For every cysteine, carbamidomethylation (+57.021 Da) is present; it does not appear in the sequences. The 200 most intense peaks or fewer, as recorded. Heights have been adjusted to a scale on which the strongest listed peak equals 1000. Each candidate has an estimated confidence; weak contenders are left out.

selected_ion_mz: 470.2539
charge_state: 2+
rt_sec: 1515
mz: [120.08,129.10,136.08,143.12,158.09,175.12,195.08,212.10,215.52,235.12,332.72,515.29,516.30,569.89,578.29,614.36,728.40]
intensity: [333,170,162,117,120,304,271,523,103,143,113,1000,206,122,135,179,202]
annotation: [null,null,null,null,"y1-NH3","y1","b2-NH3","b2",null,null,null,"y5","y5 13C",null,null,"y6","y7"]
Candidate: NPNVPTAAR - almost certain
Formula: C39H66N14O13
Calculated mass: 938.4934 Da
Mass error: -0.1 ppm
Bonds covered: 4 of 8
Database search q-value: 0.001
Protein: Uncharacterized protein (KXV57_004809, A0A8H4IER3)
Protein positions: 378-386
Measured neutral mass: 938.493 Da
Residues whose order the peaks leave open: N1-P2, P5-A8

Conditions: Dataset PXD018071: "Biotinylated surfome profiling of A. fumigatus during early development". Material from Aspergillus fumigatus CEA10 was analysed. The sample was digested using trypsin. The data come from Q Exactive HF.